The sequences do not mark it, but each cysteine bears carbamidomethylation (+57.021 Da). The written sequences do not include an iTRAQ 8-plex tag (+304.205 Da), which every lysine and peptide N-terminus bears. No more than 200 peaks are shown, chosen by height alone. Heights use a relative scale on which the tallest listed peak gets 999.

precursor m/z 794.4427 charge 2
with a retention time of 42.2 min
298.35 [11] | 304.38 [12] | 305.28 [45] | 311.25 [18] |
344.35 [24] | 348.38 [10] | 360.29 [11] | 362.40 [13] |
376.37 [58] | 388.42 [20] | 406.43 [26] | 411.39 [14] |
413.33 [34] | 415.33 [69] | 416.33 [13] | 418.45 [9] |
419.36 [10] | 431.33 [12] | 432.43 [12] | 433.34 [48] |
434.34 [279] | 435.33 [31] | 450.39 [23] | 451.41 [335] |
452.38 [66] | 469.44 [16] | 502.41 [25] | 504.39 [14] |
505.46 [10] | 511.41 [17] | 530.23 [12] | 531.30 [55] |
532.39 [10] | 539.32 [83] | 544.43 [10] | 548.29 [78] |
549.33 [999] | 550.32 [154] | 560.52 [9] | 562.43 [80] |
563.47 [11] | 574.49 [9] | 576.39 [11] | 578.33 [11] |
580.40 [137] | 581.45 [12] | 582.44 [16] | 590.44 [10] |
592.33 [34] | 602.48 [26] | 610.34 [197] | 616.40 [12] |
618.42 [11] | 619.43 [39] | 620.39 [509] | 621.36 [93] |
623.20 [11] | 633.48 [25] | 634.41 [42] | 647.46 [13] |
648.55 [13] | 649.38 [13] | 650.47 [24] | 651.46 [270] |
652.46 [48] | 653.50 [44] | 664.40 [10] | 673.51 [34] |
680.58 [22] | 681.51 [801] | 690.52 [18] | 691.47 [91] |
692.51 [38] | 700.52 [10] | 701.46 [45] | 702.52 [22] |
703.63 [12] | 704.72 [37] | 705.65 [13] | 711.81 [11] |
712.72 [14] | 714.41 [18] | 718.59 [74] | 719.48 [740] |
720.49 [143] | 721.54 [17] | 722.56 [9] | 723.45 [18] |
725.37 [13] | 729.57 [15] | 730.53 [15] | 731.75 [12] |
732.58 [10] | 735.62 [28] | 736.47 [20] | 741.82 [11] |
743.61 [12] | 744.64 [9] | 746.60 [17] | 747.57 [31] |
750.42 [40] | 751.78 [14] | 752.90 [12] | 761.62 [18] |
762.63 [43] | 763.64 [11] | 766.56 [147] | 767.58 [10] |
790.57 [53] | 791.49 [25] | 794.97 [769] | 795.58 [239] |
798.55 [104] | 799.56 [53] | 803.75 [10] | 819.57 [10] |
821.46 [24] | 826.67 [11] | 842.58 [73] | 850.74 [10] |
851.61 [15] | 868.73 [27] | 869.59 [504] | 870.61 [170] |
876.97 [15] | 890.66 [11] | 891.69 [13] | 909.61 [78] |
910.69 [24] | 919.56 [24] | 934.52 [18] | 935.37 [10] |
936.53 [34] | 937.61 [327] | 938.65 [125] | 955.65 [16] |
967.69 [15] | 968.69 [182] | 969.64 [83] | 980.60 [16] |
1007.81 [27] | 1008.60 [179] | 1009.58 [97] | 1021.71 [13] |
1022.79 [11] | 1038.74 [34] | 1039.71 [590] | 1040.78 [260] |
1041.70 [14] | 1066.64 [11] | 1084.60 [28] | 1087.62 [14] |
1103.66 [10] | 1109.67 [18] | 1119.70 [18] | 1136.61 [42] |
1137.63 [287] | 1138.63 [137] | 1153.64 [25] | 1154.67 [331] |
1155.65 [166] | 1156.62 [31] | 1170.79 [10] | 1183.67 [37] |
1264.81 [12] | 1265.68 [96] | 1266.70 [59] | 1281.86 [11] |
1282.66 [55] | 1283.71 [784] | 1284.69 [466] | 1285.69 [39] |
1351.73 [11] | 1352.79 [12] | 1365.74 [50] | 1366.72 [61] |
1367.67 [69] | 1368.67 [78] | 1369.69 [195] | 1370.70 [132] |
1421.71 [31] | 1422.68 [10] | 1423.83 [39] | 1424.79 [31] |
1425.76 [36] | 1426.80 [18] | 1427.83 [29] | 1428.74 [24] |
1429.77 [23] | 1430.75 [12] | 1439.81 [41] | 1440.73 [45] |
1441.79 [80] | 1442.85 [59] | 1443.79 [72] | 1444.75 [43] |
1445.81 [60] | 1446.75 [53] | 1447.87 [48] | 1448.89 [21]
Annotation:
ion	m/z
y1	451.41
y2	580.40
y3	651.46
y4	798.55
y5	869.59
y6	968.69
y7	1039.71
y8	1154.67
b1	434.34
b2	549.33
b3	620.39
b4	719.48
b5	790.57
b6	937.61
b7	1008.60
b8	1137.63
y1-18	433.34
y2-18	562.43
y3-18	633.48
y3-17	634.41
y8-18	1136.61
b2-18	531.30
b3-18	602.48
b4-18	701.46
b6-18	919.56
a1	406.43
a3	592.33
a4	691.47
a6	909.61
y1 isotope	452.38
b2-18 isotope	532.39
b2 isotope	550.32
y2-18 isotope	563.47
y2 isotope	581.45
b3 isotope	621.36
y3 isotope	652.46
b4-18 isotope	702.52
b4 isotope	720.49
b5 isotope	791.49
y4 isotope	799.56
y5 isotope	870.61
b6 isotope	938.65
y6 isotope	969.64
b7 isotope	1009.58
y7 isotope	1040.78
b8 isotope	1138.63
y8 isotope	1155.65
Proposed sequence: EDAVAFAEK (confident)
Modified residues: only the fixed ones
Formula: C57[13C]14H114N16[15N]2O22
Monoisotopic mass: 1586.8765 Da
Mass error: -3.6 ppm
Cleavages seen: 8 of 8
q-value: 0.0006
Protein match: NADH dehydrogenase [ubiquinone] iron-sulfur protein 4, mitochondrial (Ndufs4, Q5XIF3)
Location: 132-140
Precursor neutral mass: 1586.871 Da

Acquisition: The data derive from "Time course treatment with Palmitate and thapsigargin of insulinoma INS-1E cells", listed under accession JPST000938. The sample material stems from Rattus rattus. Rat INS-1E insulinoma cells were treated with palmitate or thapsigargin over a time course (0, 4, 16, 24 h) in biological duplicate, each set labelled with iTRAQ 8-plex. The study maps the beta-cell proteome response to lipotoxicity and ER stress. Recorded for this sample: material: INS-1E insulinoma cells; strain: INS-1E. Enzymatic digestion was performed using trypsin. How were the spectra acquired? On LTQ Orbitrap Velos, using CID. Fragment m/z values are accurate only to about 0.5.